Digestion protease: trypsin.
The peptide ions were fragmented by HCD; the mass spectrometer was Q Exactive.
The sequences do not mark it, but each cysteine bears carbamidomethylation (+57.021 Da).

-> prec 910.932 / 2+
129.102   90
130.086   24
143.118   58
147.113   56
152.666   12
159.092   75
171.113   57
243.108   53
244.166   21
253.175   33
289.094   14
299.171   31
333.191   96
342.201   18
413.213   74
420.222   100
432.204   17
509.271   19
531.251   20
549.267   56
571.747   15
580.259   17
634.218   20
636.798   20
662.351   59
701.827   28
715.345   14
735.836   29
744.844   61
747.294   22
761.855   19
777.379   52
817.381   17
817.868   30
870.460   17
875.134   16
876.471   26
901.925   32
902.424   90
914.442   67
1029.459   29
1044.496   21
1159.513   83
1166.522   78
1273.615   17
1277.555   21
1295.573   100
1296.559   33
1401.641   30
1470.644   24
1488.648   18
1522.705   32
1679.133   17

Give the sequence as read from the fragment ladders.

Precursor record: m/z 910.932 | charge 2+ | neutral mass 1819.849 Da.

The y ladder begins at 19.018 (water plus a proton) and is read from the C-terminus:
y1 147.113: +128.095 = K
y2 333.191: +186.078 = W
y3 420.222: +87.031 = S
y4 549.267: +129.045 = E
y5 662.351: +113.084 = L/I
y6 777.379: +115.028 = D
y7 914.442: +137.063 = H
y8 1029.459: +115.017 = D
y9 1166.522: +137.063 = H
y10 1295.573: +129.051 = E
y12 1522.705: +227.132 = a gap consistent with A + R, or L/I + N, or Q + V
Last y -> MH+ (whole peptide): 298.15 = a gap (residues unknown)

b ions: N-terminus first, starting mass one proton (1.007):
b2 171.113: +170.106 = a gap consistent with A + V, or G + L/I
b3 299.171: +128.058 = Q
b4 413.213: +114.042 = N
b? 1044.496: +631.283 = a gap (residues unknown)
b? 1159.513: +115.017 = D
b? 1401.641: +242.128 = a gap consistent with E + L/I, or K + N
What remains between the final b ion and the whole peptide (MH+, less water)? 401.21 = a gap (residues unknown)

Across the two ladders, b 413.213 to the complement of y 1295.573: 113.08 = L/I

Partial sequence: <gap 170.106>QNLEHDHDLESWK. L is written for L/I.

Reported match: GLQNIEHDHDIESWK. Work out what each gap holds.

170.106: GL, 170.106 by calculation
Its calculated mass is 1819.849 Da, and the precursor gives 1819.849.

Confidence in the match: very high, 99%
Interpreted peaks:
* 129.10 = y1-H2O
* 130.09 = y1-NH3
* 143.12 = a2
* 147.11 = y1
* 159.09 = W immonium
* 171.11 = b2
* 243.11 = QN internal
* 299.17 = b3
* 333.19 = y2
* 413.21 = b4
* 420.22 = y3
* 509.27 = b5-NH3
* 531.25 = y4-H2O
* 549.27 = y4
* 571.75 = b10-NH3^2+
* 580.26 = b10^2+
* 636.80 = b11^2+
* 662.35 = y5
* 735.84 = b13-H2O^2+
* 744.84 = b13^2+
* 761.86 = y12^2+
* 777.38 = y6
* 817.38 = y13-NH3^2+
* 901.93 = precursor-H2O^2+
* 902.42 = precursor-NH3^2+
* 914.44 = y7
* 1029.46 = y8
* 1044.50 = b9
* 1159.51 = b10
* 1166.52 = y9
* 1277.56 = y10-H2O
* 1295.57 = y10
* 1401.64 = b12
* 1470.64 = b13-H2O
* 1488.65 = b13
* 1522.71 = y12